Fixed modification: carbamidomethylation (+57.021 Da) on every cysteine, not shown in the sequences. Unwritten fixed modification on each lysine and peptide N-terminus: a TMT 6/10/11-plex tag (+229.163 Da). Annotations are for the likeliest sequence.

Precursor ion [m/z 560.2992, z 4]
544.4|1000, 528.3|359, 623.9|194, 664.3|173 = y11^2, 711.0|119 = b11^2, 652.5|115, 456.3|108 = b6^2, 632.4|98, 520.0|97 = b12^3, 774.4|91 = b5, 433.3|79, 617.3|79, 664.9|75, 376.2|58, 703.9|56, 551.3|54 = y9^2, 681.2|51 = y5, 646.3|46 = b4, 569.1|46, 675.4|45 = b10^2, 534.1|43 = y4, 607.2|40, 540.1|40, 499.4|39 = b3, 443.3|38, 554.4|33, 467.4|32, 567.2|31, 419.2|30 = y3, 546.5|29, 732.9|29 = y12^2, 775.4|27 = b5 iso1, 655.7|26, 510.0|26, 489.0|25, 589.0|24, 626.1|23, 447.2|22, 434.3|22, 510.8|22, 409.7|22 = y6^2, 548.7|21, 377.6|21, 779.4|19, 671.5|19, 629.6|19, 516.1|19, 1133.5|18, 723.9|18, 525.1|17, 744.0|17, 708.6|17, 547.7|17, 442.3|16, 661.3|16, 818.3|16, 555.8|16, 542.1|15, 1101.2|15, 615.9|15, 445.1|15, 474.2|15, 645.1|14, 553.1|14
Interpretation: GIVFQHPEIVAHM[+15.9949]DLMR
Chance of being right: 98%
Modified residues: oxidation on M13
Monoisotopic mass: 2237.1652 Da
Error: +1.1 ppm
Matched intensity: 25%
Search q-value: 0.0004
Protein: Laminin subunit alpha-2 (LAMA2, P24043)
Residues: 1209-1225
Protein's organism: Homo sapiens
Neutral mass: 2237.168 Da
Residues whose order the peaks leave open: G1-V3, P7-E8, I9-V10, L15-R17

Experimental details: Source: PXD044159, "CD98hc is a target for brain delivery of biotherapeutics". The origin of the sample is Homo sapiens. Enzyme used for proteolysis: trypsin. For these measurements the instrument was Orbitrap Fusion and fragmentation was done by CID. Low-resolution MS/MS; allow 0.5 m/z on fragment masses.